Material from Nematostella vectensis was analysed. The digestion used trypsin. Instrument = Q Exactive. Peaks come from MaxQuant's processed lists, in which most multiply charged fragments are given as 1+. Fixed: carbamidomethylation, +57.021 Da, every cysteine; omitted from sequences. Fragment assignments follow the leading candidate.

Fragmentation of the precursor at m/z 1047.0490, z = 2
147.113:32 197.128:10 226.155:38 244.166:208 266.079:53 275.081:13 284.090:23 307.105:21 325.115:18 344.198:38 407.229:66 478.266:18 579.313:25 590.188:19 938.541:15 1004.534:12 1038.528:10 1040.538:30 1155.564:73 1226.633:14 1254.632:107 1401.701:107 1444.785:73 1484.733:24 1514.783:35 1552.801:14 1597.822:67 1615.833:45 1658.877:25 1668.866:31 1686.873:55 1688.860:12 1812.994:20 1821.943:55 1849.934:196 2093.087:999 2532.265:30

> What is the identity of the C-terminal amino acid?
Lysine, written K.

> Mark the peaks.
* 147.113 = y1 +K
* 244.166 = y2 +P
* 407.229 = y3 +Y
* 478.266 = y4 +A
* 579.313 = y5 +T
* 938.541 = y8 +VFL
* 1552.801 = y13
* 1040.538 = b9
* 1155.564 = b10 +D
* 1254.632 = b11 +V
* 1401.701 = b12 +F
* 1514.783 = b13 +L
* 1615.833 = b14 +T
* 1686.873 = b15 +A
* 1849.934 = b16 +Y
* 226.155 = y2-H2O
* 1597.822 = b14-H2O
* 1668.866 = b15-H2O
* 1226.633 = a11
* 1658.877 = a15
* 1821.943 = a16
* 1038.528 = parent-NH3^2
* 2093.087 = parent

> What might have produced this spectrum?
IANLELRDDDVFLTAYPK
Confidence: 99%
Next best: none

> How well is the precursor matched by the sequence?
That is an error of -0.3 ppm, since the calculated m/z is 1047.0493.